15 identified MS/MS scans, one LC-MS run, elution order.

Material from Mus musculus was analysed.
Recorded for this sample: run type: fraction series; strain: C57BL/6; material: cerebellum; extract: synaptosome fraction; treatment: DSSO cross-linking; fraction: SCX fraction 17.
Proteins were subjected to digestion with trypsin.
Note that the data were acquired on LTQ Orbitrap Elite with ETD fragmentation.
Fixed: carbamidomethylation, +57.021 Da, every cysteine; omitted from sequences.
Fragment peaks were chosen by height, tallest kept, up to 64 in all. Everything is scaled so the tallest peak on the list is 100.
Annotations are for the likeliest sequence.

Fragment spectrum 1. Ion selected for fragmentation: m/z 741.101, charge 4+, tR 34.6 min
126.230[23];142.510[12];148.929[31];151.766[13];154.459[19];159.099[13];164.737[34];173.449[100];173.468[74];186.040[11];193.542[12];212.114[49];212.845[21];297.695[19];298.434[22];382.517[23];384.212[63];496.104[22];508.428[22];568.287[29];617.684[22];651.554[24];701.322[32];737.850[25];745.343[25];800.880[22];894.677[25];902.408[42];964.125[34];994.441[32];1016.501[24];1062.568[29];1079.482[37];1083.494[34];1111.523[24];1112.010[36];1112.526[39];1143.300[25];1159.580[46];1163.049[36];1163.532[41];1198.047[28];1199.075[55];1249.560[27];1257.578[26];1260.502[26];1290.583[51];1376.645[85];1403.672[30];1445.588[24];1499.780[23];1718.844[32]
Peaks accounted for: 159.10 -> z(1) | 212.11 -> c(2) | 384.21 -> z(3) | 568.29 -> c(6) | 701.32 -> z(12)^2 | 737.85 -> c(16)^2 | 902.41 -> z(16)^2 | 994.44 -> z(18)^2 | 1159.58 -> c(13) | 1198.05 -> z(23)^2
Proposed peptide: GHAPSTAAPAPSPAPM[+15.9949]SSSVQSDEERQPR (90%)
Molecular formula: C121H193N39O46S
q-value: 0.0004
From protein: Transmembrane protein 163 (Tmem163, Q8C996)

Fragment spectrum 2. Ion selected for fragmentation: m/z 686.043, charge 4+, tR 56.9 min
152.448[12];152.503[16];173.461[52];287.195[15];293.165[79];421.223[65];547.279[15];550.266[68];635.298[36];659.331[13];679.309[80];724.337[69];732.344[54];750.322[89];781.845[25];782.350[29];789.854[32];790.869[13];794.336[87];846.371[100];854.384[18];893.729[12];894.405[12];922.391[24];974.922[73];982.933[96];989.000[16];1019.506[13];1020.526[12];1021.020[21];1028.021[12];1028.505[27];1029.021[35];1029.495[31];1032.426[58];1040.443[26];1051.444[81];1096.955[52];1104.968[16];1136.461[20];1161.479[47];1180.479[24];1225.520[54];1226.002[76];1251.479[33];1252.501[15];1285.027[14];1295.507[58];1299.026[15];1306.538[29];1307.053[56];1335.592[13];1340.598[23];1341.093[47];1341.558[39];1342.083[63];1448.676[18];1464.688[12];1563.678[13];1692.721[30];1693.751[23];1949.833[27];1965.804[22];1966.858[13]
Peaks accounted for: 287.20 -> z(2) | 293.17 -> c(2) | 421.22 -> c(3) | 547.28 -> z(4) | 550.27 -> c(4) | 679.31 -> c(5) | 724.34 -> z(13)^2 | 781.85 -> z(14)^2 | 782.35 -> z(14)^2 13C | 794.34 -> c(6) | 846.37 -> z(15)^2 | 922.39 -> c(7) | 974.92 -> z(17)^2 | 1032.43 -> z(18)^2 | 1051.44 -> c(8) | 1096.96 -> z(19)^2 | 1161.48 -> z(20)^2 | 1180.48 -> c(9) | 1295.51 -> c(10) | 1299.03 -> z(22)^2 | 1306.54 -> c(22)^2 | 1448.68 -> z(13)+1 | 1949.83 -> z(17)+1
Proposed peptide: KM[+15.9949]QEEDQEEDQVEAEASADEMRK (99%)
Molecular formula: C107H173N31O49S2
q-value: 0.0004
From protein: Calcium/calmodulin-dependent protein kinase type IV (Camk4, P08414)

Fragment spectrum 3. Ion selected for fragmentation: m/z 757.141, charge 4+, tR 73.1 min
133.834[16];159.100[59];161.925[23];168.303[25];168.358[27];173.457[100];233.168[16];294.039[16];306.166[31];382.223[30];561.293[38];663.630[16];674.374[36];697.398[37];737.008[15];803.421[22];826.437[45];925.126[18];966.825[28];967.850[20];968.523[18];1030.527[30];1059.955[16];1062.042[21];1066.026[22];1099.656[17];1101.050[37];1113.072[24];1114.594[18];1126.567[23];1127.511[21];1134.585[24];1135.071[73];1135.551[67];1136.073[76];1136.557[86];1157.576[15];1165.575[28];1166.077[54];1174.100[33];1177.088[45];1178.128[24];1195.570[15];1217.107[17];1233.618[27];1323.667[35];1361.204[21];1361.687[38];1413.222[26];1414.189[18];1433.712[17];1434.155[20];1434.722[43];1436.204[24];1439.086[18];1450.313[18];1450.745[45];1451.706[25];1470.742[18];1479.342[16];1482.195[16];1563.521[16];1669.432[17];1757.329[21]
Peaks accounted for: 159.10 -> z(1) | 306.17 -> z(2) | 382.22 -> c(3) | 561.29 -> z(5) | 674.37 -> z(6) | 697.40 -> c(6) | 803.42 -> z(7) | 826.44 -> c(7) | 966.83 -> z(28)^3 | 968.52 -> c(9) | 1062.04 -> c(21)^2 | 1101.05 -> z(22)^2 | 1165.58 -> z(23)^2 | 1166.08 -> z(23)^2 13C | 1177.09 -> c(23)^2 | 1233.62 -> c(24)^2 | 1361.20 -> c(27)^2 | 1434.72 -> c(28)^2
Proposed peptide: [-17.0265]-QRPLTTEAARKPGSSASEPSATELSPAFR (90%)
Molecular formula: C129H209N39O45
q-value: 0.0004
From protein: Proline rich 36 (Prr36, E9PV26)

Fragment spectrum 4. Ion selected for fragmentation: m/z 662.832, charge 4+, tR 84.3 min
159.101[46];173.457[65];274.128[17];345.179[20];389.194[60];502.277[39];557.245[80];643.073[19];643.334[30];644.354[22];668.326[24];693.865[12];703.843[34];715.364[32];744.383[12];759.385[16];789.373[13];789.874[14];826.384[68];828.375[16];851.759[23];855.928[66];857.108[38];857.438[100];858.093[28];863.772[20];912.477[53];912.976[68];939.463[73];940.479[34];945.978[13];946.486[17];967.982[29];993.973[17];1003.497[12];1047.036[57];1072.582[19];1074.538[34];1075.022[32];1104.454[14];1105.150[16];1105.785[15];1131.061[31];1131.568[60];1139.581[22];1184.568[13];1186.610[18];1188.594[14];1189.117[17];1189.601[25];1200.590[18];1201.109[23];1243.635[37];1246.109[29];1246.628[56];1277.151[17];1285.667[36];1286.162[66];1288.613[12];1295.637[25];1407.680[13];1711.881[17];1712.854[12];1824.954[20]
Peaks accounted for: 159.10 -> z(1) | 274.13 -> z(2) | 389.19 -> c(3) | 502.28 -> c(4) | 557.25 -> z(5) | 644.35 -> c(6) | 668.33 -> z(13)^2 | 703.84 -> z(14)^2 | 759.39 -> c(7) | 789.37 -> z(16)^2 | 789.87 -> z(16)^2 13C | 826.38 -> z(8) | 855.93 -> c(17)^2 | 912.48 -> c(18)^2 | 912.98 -> c(18)^2 13C | 939.46 -> z(9) | 940.48 -> z(9)+1 | 945.98 -> z(19)^2 | 946.49 -> z(19)^2 13C | 1003.50 -> z(20)^2 | 1047.04 -> c(21)^2 | 1072.58 -> c(10) | 1074.54 -> z(22)^2 | 1131.06 -> z(23)^2 | 1131.57 -> z(23)^2 13C | 1186.61 -> c(11) | 1188.59 -> c(24)^2 | 1243.64 -> c(12) | 1246.11 -> c(25)^2 | 1407.68 -> z(14)+1
Proposed peptide: FSHLAADTIVNGAATSHLAPTDPADR (99%)
Molecular formula: C114H178N34O39
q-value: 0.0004
From protein: Huntingtin-interacting protein 1-related protein (Hip1r, Q9JKY5)

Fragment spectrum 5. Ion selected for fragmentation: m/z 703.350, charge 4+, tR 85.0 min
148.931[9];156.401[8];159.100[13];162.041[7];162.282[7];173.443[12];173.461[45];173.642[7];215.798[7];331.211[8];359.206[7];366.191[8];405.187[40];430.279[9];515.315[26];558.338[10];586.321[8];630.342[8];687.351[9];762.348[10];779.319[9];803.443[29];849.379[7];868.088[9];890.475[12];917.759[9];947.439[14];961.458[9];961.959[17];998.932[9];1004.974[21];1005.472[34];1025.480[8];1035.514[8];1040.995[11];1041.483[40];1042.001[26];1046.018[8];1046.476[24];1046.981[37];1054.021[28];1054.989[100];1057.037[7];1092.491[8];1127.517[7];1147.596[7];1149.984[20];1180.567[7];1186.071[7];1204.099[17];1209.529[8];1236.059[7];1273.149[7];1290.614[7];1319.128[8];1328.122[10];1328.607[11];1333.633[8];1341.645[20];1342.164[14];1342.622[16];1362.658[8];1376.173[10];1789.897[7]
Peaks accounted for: 331.21 -> z(3) | 405.19 -> c(3) | 430.28 -> z(4) | 558.34 -> z(5) | 803.44 -> z(8) | 849.38 -> c(7) | 890.48 -> z(9) | 961.46 -> c(17)^2 | 961.96 -> c(17)^2 13C | 1004.97 -> c(18)^2 | 1005.47 -> c(18)^2 13C | 1127.52 -> c(21)^2 | 1204.10 -> z(23)^2 | 1290.61 -> c(24)^2
Proposed peptide: YSHEPAFTVATAHYVTESSASQVVTK (90%)
Molecular formula: C125H188N32O42
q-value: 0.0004
From protein: Erythrocyte membrane protein band 4.1 like 3 (Epb41l3, A0A5F8MPE1)

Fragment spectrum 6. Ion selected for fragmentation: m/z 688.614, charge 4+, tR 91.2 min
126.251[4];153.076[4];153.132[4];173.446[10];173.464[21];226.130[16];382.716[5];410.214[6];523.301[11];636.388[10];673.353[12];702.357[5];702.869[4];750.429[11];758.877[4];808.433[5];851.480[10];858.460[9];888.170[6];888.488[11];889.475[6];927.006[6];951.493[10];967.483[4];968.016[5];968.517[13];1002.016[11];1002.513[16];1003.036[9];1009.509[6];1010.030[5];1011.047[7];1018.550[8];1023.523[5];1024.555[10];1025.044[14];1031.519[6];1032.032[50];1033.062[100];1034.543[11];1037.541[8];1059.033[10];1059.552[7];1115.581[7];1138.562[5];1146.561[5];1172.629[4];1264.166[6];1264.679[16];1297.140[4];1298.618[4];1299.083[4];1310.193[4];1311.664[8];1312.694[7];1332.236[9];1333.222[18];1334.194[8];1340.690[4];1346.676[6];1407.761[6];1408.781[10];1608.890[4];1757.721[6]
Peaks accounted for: 226.13 -> c(2) | 410.21 -> c(4) | 523.30 -> c(5) | 636.39 -> c(6) | 673.35 -> z(13)^2 | 750.43 -> c(7) | 851.48 -> c(8) | 858.46 -> z(17)^2 | 927.01 -> c(19)^2 | 951.49 -> z(19)^2 | 1002.02 -> z(20)^2 | 1002.51 -> z(20)^2 13C | 1037.54 -> c(10) | 1059.03 -> z(21)^2 | 1115.58 -> z(22)^2 | 1264.17 -> z(25)^2 | 1407.76 -> c(14)
Proposed peptide: AHSPILNTEGTVIGTVTSGCPSPSLKK (90%)
Molecular formula: C118H199N33O40S
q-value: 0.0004
From protein: Aminomethyltransferase, mitochondrial (Amt, Q8CFA2)

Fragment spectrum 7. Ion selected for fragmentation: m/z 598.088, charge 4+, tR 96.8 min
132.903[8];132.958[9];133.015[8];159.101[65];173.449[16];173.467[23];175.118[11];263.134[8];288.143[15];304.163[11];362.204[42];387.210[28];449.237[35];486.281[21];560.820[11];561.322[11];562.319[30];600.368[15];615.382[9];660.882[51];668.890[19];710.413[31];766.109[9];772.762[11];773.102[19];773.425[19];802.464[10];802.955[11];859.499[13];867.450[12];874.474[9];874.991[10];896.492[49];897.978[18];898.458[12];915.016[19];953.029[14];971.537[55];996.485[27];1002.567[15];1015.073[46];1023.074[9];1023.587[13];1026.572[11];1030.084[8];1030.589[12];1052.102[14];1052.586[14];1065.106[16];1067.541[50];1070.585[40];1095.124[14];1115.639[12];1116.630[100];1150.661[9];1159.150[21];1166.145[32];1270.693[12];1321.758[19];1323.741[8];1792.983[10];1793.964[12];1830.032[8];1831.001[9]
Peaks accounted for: 159.10 -> z(1) | 175.12 -> y(1) | 263.13 -> c(3) | 288.14 -> z(2) | 304.16 -> y(2) | 362.20 -> c(4) | 387.21 -> z(3) | 449.24 -> c(5) | 486.28 -> z(4) | 560.82 -> z(9)^2 | 561.32 -> z(9)^2 13C | 562.32 -> c(6) | 600.37 -> z(5)+1 | 615.38 -> y(5) | 660.88 -> z(11)^2 | 710.41 -> z(12)^2 | 772.76 -> z(21)^3 | 773.10 -> z(21)^3 13C | 802.46 -> z(14)^2 | 874.47 -> c(9) | 896.49 -> c(17)^2 | 915.02 -> z(16)^2 | 953.03 -> c(18)^2 | 971.54 -> z(17)^2 | 1002.57 -> c(19)^2 | 1015.07 -> z(18)^2 | 1052.10 -> c(20)^2 | 1070.59 -> c(11) | 1116.63 -> c(21)^2 | 1270.69 -> c(13) | 1321.76 -> z(11)+1 | 1830.03 -> z(16)+1
Proposed peptide: GSTVSLQPSPVTVHIDRLVVER (99%)
Molecular formula: C104H177N31O33
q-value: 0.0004
From protein: Bridge-like lipid transfer protein family member 3B (Bltp3b, A2RSJ4)

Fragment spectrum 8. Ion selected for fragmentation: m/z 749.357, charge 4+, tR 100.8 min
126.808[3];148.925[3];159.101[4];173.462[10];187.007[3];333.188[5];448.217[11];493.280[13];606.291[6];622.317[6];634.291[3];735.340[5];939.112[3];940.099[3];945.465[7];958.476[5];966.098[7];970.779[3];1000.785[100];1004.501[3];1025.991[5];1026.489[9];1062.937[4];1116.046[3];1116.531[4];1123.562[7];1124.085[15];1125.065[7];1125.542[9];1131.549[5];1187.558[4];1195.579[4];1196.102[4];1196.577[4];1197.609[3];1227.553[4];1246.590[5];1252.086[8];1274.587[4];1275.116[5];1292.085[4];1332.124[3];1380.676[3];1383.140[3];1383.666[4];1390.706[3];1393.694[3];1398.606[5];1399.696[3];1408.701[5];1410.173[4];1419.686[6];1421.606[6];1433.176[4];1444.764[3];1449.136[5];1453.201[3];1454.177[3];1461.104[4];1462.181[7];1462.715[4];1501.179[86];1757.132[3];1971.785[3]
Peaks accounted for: 333.19 -> z(3) | 448.22 -> z(4) | 493.28 -> c(4) | 606.29 -> z(6) | 622.32 -> c(5) | 735.34 -> z(7) | 939.11 -> z(25)^3 | 945.47 -> z(9) | 1025.99 -> c(17)^2 | 1026.49 -> c(17)^2 13C | 1125.54 -> c(9) | 1187.56 -> z(21)^2 | 1195.58 -> c(20)^2 | 1196.58 -> c(10) | 1252.09 -> z(22)^2 | 1274.59 -> c(22)^2 | 1332.12 -> c(23)^2 | 1433.18 -> c(25)^2
Proposed peptide: YKPSEEFLNACQTLSQHLPETGDTTK (90%)
Molecular formula: C129H200N34O46S
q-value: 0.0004
From protein: KN motif and ankyrin repeat domain-containing protein 4 (Kank4, Q6P9J5)

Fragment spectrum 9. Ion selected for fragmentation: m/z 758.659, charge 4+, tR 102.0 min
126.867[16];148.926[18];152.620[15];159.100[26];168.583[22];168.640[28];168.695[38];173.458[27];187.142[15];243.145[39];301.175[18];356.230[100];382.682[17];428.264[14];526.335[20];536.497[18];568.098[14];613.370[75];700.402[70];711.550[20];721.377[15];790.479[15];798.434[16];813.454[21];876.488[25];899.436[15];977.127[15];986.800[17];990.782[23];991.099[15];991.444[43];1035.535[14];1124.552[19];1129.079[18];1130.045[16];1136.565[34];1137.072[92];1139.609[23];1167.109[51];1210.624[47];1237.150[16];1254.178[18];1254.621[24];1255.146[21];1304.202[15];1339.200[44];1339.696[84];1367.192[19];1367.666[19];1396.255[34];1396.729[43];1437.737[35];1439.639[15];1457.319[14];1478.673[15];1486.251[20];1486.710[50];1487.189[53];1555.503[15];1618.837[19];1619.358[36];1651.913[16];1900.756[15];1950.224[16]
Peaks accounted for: 159.10 -> z(1) | 243.15 -> c(2) | 356.23 -> c(3) | 526.34 -> c(5) | 613.37 -> c(6) | 700.40 -> c(7) | 1167.11 -> z(22)^2 | 1210.62 -> z(23)^2 | 1339.20 -> z(26)^2 | 1339.70 -> z(26)^2 13C | 1651.91 -> c(16)
Proposed peptide: QPIAVSSMPQQIGVPTSSLTQVVHSAGRR (90%)
Molecular formula: C129H219N41O41S
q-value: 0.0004
From protein: Serine/threonine-protein kinase WNK1 (Wnk1, P83741)

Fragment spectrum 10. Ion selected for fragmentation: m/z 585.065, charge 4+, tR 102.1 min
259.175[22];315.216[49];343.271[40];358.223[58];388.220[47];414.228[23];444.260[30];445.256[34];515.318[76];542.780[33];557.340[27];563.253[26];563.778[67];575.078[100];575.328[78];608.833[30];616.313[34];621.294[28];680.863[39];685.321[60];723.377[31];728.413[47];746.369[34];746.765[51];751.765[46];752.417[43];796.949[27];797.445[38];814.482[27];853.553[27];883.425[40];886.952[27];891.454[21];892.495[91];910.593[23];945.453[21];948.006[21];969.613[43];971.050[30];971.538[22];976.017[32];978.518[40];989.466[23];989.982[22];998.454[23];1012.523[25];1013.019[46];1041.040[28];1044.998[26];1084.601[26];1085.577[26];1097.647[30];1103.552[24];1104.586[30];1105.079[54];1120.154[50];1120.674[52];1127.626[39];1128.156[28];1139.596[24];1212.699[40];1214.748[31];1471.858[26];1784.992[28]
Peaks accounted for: 259.18 -> c(2) | 315.22 -> z(3) | 388.22 -> c(3) | 444.26 -> z(4) | 557.34 -> z(5) | 563.78 -> c(9)^2 | 621.29 -> c(10)^2 | 685.32 -> c(11)^2 | 728.41 -> z(13)^2 | 746.37 -> c(6) | 796.95 -> z(14)^2 | 797.45 -> z(14)^2 13C | 883.43 -> c(7) | 891.45 -> c(15)^2 | 948.01 -> c(16)^2 | 969.61 -> z(9) | 976.02 -> z(17)^2 | 998.45 -> c(8) | 1012.52 -> c(17)^2 | 1013.02 -> c(17)^2 13C | 1104.59 -> c(19)^2 | 1105.08 -> c(19)^2 13C | 1212.70 -> z(11)
Proposed peptide: QLEETQHDKDQLVVTIEALK (99%)
Molecular formula: C101H169N27O36
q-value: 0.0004
From protein: Liprin-alpha 1 (Ppfia1, B8QI33)

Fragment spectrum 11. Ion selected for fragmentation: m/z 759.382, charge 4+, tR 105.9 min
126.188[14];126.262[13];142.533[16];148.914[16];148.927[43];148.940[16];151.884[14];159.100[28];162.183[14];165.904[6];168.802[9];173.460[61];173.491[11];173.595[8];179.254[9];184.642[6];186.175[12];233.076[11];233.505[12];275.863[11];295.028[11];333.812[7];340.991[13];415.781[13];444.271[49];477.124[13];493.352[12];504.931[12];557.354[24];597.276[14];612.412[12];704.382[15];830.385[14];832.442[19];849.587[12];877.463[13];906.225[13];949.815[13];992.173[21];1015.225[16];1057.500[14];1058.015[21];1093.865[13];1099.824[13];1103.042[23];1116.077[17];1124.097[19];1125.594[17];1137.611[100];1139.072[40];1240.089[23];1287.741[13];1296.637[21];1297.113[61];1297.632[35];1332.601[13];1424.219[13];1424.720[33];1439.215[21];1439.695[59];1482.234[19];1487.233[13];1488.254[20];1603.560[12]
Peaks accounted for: 159.10 -> z(1) | 444.27 -> z(4) | 557.35 -> z(5) | 597.28 -> c(6) | 704.38 -> z(6) | 830.39 -> z(14)^2 | 832.44 -> z(7) | 1057.50 -> z(20)^2 | 1240.09 -> c(24)^2 | 1296.64 -> c(25)^2 | 1439.22 -> c(28)^2
Proposed peptide: GDNVGHVIIGPGVSGMGTTHWNQM[+15.9949]LATLR (85%)
Molecular formula: C130H208N40O40S2
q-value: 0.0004
From protein: Synaptotagmin-12 (Syt12, Q920N7)

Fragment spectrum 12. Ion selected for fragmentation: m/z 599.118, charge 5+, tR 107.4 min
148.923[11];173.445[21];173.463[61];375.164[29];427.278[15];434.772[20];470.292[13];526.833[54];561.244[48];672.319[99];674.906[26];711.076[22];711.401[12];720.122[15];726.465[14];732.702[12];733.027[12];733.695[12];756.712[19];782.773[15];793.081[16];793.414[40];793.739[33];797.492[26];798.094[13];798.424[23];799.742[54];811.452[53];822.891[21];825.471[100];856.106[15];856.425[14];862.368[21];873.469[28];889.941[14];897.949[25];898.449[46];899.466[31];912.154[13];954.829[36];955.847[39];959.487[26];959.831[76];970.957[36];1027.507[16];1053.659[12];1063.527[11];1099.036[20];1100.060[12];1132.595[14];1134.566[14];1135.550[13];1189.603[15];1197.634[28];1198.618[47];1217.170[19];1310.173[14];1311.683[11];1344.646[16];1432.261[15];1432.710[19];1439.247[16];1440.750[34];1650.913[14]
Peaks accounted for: 375.16 -> z(3) | 427.28 -> c(4) | 434.77 -> c(9)^2 | 470.29 -> c(10)^2 | 526.83 -> c(11)^2 | 561.24 -> z(4) | 672.32 -> z(11)^2 | 674.91 -> c(14)^2 | 711.08 -> c(21)^3 | 726.47 -> c(7) | 732.70 -> z(20)^3 | 797.49 -> c(8) | 811.45 -> c(24)^3 | 822.89 -> z(14)^2 | 825.47 -> c(17)^2 | 856.11 -> z(24)^3 | 862.37 -> z(7) | 873.47 -> c(25)^3 | 954.83 -> c(27)^3 | 959.49 -> z(27)^3 | 970.96 -> z(17)^2 | 1027.51 -> z(18)^2 | 1344.65 -> z(11)+1
Proposed peptide: VRPGSVLAAALAPQEATEPVRDVSWDEK (90%)
Molecular formula: C131H211N37O43
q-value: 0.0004
From protein: G protein-regulated inducer of neurite outgrowth 1 (Gprin1, Q3UNH4)

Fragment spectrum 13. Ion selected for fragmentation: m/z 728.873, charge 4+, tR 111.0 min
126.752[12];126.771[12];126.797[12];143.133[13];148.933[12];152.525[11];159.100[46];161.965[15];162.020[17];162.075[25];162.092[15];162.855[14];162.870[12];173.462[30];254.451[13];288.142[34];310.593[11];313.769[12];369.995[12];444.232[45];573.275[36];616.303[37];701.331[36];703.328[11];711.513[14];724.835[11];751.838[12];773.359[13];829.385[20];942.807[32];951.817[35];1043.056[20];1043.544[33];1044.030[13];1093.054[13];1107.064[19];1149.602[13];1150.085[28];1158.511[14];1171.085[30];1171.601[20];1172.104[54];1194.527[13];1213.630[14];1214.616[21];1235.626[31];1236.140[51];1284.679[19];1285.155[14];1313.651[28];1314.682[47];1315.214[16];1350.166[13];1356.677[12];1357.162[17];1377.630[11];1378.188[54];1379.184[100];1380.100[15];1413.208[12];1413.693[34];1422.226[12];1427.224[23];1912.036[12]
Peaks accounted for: 159.10 -> z(1) | 288.14 -> z(2) | 444.23 -> z(4) | 573.28 -> z(5) | 616.30 -> c(6) | 701.33 -> z(6) | 829.39 -> z(8) | 1043.06 -> c(18)^2 | 1107.06 -> c(20)^2 | 1149.60 -> z(20)^2 | 1171.09 -> c(21)^2 | 1213.63 -> z(21)^2 | 1235.63 -> c(22)^2 | 1285.16 -> c(23)^2 | 1313.65 -> c(24)^2 | 1378.19 -> c(25)^2 | 1413.21 -> z(25)^2
Proposed peptide: AQAEAQQPVFNTLRDELRGAQEVGER (90%)
Molecular formula: C122H198N40O43
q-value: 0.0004
From protein: Plectin (Plec, Q9QXS1)

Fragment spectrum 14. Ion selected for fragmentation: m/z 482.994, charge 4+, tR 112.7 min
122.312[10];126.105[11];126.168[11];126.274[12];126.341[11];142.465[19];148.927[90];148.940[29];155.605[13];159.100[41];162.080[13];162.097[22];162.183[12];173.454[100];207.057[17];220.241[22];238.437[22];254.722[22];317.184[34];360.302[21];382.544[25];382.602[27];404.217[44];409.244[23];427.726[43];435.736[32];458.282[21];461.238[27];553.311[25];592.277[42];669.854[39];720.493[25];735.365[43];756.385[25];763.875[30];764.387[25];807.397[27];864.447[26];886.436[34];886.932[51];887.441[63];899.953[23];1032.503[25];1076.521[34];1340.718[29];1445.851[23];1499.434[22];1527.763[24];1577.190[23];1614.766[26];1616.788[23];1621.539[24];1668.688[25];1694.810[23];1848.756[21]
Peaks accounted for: 159.10 -> z(1) | 317.18 -> c(3) | 404.22 -> c(4) | 409.24 -> z(3) | 427.73 -> z(7)^2 | 461.24 -> c(5) | 592.28 -> c(6) | 669.85 -> z(11)^2 | 735.37 -> z(12)^2 | 763.88 -> z(13)^2 | 807.40 -> z(14)^2 | 886.44 -> c(16)^2 | 886.93 -> c(16)^2 13C | 887.44 -> c(16)^2 13C2 | 1076.52 -> c(10) | 1527.76 -> z(13)+1
Proposed peptide: DIASGMAYLHSMNIIHR (90%)
Molecular formula: C83H133N25O24S2
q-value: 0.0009
From protein: LIM domain kinase 1 (Limk1, P53668)

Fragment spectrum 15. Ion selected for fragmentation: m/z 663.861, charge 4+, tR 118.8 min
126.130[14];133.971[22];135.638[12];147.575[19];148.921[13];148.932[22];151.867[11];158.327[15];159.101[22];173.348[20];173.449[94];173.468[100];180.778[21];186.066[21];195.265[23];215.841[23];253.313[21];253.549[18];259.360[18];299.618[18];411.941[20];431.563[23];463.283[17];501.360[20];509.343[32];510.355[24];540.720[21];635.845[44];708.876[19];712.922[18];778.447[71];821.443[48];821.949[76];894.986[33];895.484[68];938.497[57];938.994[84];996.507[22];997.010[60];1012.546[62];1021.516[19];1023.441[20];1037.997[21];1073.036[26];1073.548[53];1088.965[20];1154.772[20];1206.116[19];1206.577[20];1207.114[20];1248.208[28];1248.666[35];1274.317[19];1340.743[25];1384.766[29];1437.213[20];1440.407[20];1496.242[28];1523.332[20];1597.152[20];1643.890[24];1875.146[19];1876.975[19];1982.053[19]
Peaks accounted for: 159.10 -> z(1) | 509.34 -> c(5) | 708.88 -> z(12)^2 | 778.45 -> c(8) | 821.44 -> z(14)^2 | 821.95 -> z(14)^2 13C | 894.99 -> z(15)^2 | 895.48 -> z(15)^2 13C | 938.50 -> z(16)^2 | 938.99 -> z(16)^2 13C | 1012.55 -> c(10) | 1073.04 -> z(19)^2 | 1384.77 -> c(13) | 1982.05 -> c(19)-1
Proposed peptide: LLAPPGPDSFKPFTPESLANIERR (90%)
Molecular formula: C121H190N32O35
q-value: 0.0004
From protein: Sodium channel protein (Scn8a, F7D6J5)